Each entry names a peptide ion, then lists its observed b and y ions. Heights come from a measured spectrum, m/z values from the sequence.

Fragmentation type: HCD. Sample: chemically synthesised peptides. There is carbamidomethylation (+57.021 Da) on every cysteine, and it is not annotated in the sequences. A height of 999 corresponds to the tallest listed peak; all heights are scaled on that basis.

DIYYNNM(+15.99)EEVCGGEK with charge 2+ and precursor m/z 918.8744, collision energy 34
147.113	219	y1+
229.118	999	b2+
333.177	104	y3+
390.198	729	y4+
392.182	453	b3+

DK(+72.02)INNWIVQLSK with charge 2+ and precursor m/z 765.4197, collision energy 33
147.113	188	y1+
234.145	316	y2+
316.150	999	b2+
347.229	236	y3+
422.203	35	b6++
429.234	183	b3+
475.287	306	y4+
543.277	29	b4+
574.356	364	y5+
657.320	38	b5+
687.440	234	y6+
843.400	118	b6+
873.519	198	y7+
987.562	133	y8+
1101.605	419	y9+
1214.689	268	y10+

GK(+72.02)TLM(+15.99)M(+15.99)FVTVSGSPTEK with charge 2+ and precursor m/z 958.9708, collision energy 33
147.113	511	y1+
258.145	275	b2+
276.155	54	y2+
359.193	245	b3+
474.256	453	y4+
561.288	52	y5+
618.309	136	y6+
619.312	61	b5+
705.341	373	y7+
804.410	150	y8+
821.397	53	b15++
905.457	377	y9+
1004.526	139	y10+
1012.484	49	b8+
1151.594	121	y11+
1298.630	104	y12+
1299.632	88	b11+
1356.654	999	b12+

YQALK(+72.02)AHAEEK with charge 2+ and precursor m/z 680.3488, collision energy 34
147.113	122	y1+
276.155	129	y2+
292.129	692	b2+
363.166	380	b3+
405.198	54	y3+
442.727	39	y7++
442.735	39	b7++
476.235	186	y4+
499.269	36	y8++
534.788	71	y9++
598.817	21	y10++
613.294	329	y5+
676.366	24	b5+
684.331	414	y6+
747.404	20	b6+
884.447	457	y7+
884.462	457	b7+
955.500	15	b8+
997.531	308	y8+
1068.568	999	y9+
1084.542	48	b9+
1196.627	30	y10+
1213.585	33	b10+

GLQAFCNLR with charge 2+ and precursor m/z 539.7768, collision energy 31
171.113	476	b2+
175.119	411	y1+
281.642	16	y4++
288.203	109	y2+
299.171	340	b3+
355.176	165	y5++
370.208	86	b4+
402.246	183	y3+
454.724	10	y7++
562.277	435	y4+
709.345	741	y5+
780.382	999	y6+
791.350	6	b7+
908.441	355	y7+

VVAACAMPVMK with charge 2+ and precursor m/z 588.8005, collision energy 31
147.113	501	y1+
199.144	999	b2+
270.181	564	b3+
278.153	235	y2+
303.161	43	y5++
341.218	206	b4+
377.222	77	y3+
418.695	359	y7++
454.214	68	y8++
474.274	958	y4+
501.249	56	b5+
605.315	318	y5+
676.352	355	y6+
703.327	8	b7+
800.379	3	b8+
836.383	443	y7+
907.420	400	y8+
978.457	636	y9+

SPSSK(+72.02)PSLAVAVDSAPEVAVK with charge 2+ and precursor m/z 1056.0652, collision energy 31
147.113	162	y1+
185.092	172	b2+
246.181	54	y2+
272.124	166	b3+
317.218	151	y3+
359.156	150	b4+
416.287	85	y4+
545.329	29	y5+
549.295	46	b11++
559.272	664	b5+
598.830	28	b12++
642.382	405	y6+
656.325	51	b6+
699.859	14	b14++
713.419	120	y7+
735.378	7	b15++
743.357	90	b7+
776.933	177	y16++
783.904	6	b16++
800.451	250	y8+
856.441	86	b8+
876.991	48	y17++
915.478	264	y9+
920.507	11	y18++
927.478	186	b9+
933.478	29	b19++
1014.547	361	y10+
1026.547	121	b10+
1085.584	345	y11+
1097.584	37	b11+
1184.652	237	y12+
1196.652	51	b12+
1255.689	266	y13+
1311.679	14	b13+
1368.773	29	y14+
1398.711	6	b14+
1455.805	52	y15+
1469.748	50	b15+
1552.858	999	y16+
1566.801	20	b16+
1752.974	8	y17+
1794.912	5	b18+
1865.949	3	b19+
1927.038	11	y19+

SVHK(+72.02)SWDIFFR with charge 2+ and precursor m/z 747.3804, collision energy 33
175.119	239	y1+
306.161	277	b5++
322.187	100	y2+
324.167	382	b3+
469.256	47	y3+
524.283	120	b4+
582.340	335	y4+
611.315	57	b5+
654.330	560	y9++
697.367	77	y5+
883.446	132	y6+
970.478	999	y7+
1170.594	808	y8+
1307.653	93	y9+

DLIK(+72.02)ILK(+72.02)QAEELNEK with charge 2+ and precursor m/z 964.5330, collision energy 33
147.113	186	y1+
229.118	683	b2+
276.155	133	y2+
342.202	519	b3+
390.198	506	y3+
503.282	380	y4+
542.318	999	b4+
580.793	24	y9++
632.325	352	y5+
655.403	365	b5+
761.368	354	y6+
768.487	103	b6+
832.405	523	y7+
960.463	395	y8+
968.603	43	b7+
1160.579	738	y9+
1167.698	37	b9+
1273.663	981	y10+
1386.747	551	y11+
1586.864	179	y12+

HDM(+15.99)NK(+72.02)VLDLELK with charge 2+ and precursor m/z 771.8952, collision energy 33
147.113	655	y1+
253.093	661	b2+
260.197	999	y2+
389.239	190	y3+
400.129	37	b3+
407.182	58	b6++
463.724	21	b7++
502.324	362	y4+
514.171	59	b4+
521.237	20	b8++
617.350	150	y5+
714.288	227	b5+
730.435	208	y6+
813.356	250	b6+
829.503	103	y7+
926.440	112	b7+
1041.467	270	b8+
1143.662	27	y9+
1154.551	62	b9+
1283.594	112	b10+
1290.697	40	y10+
1405.724	19	y11+

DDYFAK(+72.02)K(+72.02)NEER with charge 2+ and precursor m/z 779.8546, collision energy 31
175.119	336	y1+
231.061	327	b2+
304.162	264	y2+
394.124	641	b3+
433.204	143	y3+
474.243	95	y6++
509.762	24	y7++
541.193	150	b4+
547.247	498	y4+
583.296	110	y8++
612.230	98	b5+
664.828	12	y9++
747.363	856	y5+
812.346	23	b6+
947.479	665	y6+
1012.462	3	b7+
1018.516	999	y7+
1165.585	522	y8+
1255.548	6	b9+
1328.648	54	y9+

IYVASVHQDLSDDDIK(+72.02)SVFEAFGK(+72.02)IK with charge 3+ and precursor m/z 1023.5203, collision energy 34
147.113	241	y1+
260.197	227	y2+
277.155	444	b2+
376.223	144	b3+
460.313	191	y3+
517.334	573	y4+
664.403	422	y5+
735.440	518	y6+
770.420	74	b7+
779.855	75	b14++
864.483	428	y7+
898.478	82	b8+
1011.551	999	y8+
1013.505	245	b9+
1110.619	394	y9+
1126.589	231	b10+
1197.651	757	y10+
1213.621	79	b11+
1328.648	117	b12+
1397.767	290	y11+
1443.675	78	b13+
1558.702	653	b14+
1671.786	337	b15+

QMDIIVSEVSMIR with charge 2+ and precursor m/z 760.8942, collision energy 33
175.119	380	y1+
260.106	118	b2+
288.203	121	y2+
375.133	234	b3+
488.217	110	b4+
506.276	102	y4+
605.344	114	y5+
734.387	150	y6+
821.419	707	y7+
920.487	999	y8+
1033.571	691	y9+
1146.655	191	y10+
1261.682	407	y11+
1392.723	25	y12+

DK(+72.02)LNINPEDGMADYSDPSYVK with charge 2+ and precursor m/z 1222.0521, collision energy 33
147.113	61	y1+
246.181	59	y2+
316.150	999	b2+
409.245	68	y3+
429.234	401	b3+
496.277	56	y4+
543.277	186	b4+
593.329	832	y5+
656.361	199	b5+
708.356	89	y6+
795.388	65	y7+
958.452	90	y8+
1073.479	72	y9+
1144.516	71	y10+
1332.578	89	y12+
1673.700	82	y15+